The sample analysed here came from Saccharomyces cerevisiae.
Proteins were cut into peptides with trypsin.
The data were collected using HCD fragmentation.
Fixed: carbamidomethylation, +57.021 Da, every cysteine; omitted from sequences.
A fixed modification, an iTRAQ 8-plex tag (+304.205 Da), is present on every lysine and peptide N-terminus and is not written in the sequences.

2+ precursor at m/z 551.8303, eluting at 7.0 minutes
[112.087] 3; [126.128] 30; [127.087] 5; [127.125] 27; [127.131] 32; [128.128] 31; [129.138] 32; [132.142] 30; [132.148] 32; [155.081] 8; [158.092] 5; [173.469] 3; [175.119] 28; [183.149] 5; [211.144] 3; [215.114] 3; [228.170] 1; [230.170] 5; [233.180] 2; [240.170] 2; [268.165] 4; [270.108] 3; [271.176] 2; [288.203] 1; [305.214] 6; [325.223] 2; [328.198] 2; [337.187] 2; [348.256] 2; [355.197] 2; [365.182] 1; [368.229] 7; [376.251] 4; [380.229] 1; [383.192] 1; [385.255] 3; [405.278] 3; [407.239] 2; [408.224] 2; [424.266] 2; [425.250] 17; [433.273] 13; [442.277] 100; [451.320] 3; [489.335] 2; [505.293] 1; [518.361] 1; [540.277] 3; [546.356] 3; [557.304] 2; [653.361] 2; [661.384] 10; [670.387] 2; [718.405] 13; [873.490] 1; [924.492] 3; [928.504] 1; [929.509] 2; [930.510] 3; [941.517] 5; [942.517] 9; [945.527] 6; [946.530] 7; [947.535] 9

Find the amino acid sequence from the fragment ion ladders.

The neutral mass is 1101.646 Da for the 2+ precursor at m/z 551.8303.

y ions: C-terminus first, starting mass water plus a proton (19.018):
y1 175.119: +156.101 = R
y2 288.203: +113.084 = L/I
y3 385.255: +97.052 = P
y4 442.277: +57.022 = G
y5 557.304: +115.027 = D
y6 670.387: +113.083 = L/I
Gap from the last y ion to MH+: 432.27 = Q with the terminal +304.21

b series from the N-terminal end, starting value H+ (1.007):
b1 433.273: +432.266 = Q with the terminal +304.21
b2 546.356: +113.083 = L/I
b3 661.384: +115.028 = D
b4 718.405: +57.021 = G
From: last b ion; to: whole peptide (MH+ - H2O); difference: 366.24 = an unread stretch

This spectrum was matched to QLDGPLR, which has a computed mass of 1101.645 Da. The masses do not tell L from I, so that choice is not read from the ladders.

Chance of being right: 0.99
Peaks accounted for:
442.277 y(4)
175.119 y(1)
425.250 y(4)-17
433.273 b(1)
718.405 b(4)
661.384 b(3)
368.229 y(3)-17
305.214 intact tag
158.092 y(1)-17
268.165 int(GPL)
405.278 a(1)
540.277 y(5)-17
546.356 b(2)
270.108 int(DGP)
385.255 y(3)
112.087 imm(R-17)
271.176 y(2)-17
557.304 y(5)
653.361 y(6)-17
424.266 y(4)-18
670.387 y(6)
383.192 int(LDGP)
288.203 y(2)
518.361 a(2)